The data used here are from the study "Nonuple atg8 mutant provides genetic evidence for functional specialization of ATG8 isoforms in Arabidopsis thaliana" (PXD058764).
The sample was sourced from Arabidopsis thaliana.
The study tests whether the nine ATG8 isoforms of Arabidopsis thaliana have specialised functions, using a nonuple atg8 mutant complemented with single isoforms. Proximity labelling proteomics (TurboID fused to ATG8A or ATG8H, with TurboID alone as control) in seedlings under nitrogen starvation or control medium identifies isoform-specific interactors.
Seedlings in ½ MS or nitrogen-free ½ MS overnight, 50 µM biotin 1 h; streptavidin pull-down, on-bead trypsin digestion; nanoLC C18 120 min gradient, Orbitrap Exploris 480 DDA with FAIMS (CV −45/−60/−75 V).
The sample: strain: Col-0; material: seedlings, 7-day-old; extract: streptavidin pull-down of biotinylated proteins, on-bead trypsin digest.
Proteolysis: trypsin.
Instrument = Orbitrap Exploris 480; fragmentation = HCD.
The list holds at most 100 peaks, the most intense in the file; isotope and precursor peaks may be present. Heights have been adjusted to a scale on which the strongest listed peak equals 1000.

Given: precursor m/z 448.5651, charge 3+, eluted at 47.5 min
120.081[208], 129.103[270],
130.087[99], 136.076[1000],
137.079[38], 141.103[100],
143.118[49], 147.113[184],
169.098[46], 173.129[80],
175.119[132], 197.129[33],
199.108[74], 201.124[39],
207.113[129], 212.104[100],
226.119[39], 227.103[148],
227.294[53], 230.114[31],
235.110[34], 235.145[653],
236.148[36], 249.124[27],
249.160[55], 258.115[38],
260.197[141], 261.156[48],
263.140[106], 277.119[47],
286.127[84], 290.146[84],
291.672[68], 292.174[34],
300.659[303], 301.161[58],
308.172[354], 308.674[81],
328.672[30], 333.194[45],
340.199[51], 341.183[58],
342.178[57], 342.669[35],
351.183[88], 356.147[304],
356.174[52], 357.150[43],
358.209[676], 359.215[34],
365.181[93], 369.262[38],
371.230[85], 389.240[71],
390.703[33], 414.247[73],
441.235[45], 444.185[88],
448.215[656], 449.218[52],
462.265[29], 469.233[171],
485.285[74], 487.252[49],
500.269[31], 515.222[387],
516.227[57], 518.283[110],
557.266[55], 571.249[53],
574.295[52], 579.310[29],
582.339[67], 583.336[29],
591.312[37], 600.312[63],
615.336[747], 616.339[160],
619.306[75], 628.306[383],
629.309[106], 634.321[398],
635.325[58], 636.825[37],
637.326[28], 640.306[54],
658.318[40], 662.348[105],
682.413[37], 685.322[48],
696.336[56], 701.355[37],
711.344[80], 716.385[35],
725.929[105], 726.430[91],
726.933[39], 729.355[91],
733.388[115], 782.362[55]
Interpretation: AS[Formyl]RGDLTPEELK
Conf.: moderate
Other contenders: [Formyl]-ASRGDLTPEELK - very low
Positional isomers that this scan does not fully resolve.
Measured neutral mass: 1342.673 Da
Ion assignments (best match):
615.336 → y(5)+
515.222 → b(5)+
628.306 → b(6)+
308.172 → y(5)++
356.147 → int. PEE
129.103 → y(1)-H2O+
147.113 → y(1)+
469.233 → int. PEEL
616.339 → y(5)+ M+1
260.197 → y(2)+
518.283 → y(4)+
629.309 → b(6)+ M+1
130.087 → y(1)-NH3+
365.181 → b(7)++
729.355 → b(7)+
444.185 → int. S[Formyl]RGD
371.230 → y(3)-H2O+
308.674 → y(5)++ M+1
711.344 → b(7)-H2O+
389.240 → y(3)+
600.312 → a(6)+
516.227 → b(5)+ M+1
356.174 → b(7)-H2O++
441.235 → int. LTPE
357.150 → int. PEE M+1
258.115 → b(5)++
636.825 → y(11)++
701.355 → a(7)+
716.385 → y(6)+
500.269 → y(4)-H2O+
579.310 → y(10)++
637.326 → y(11)++ M+1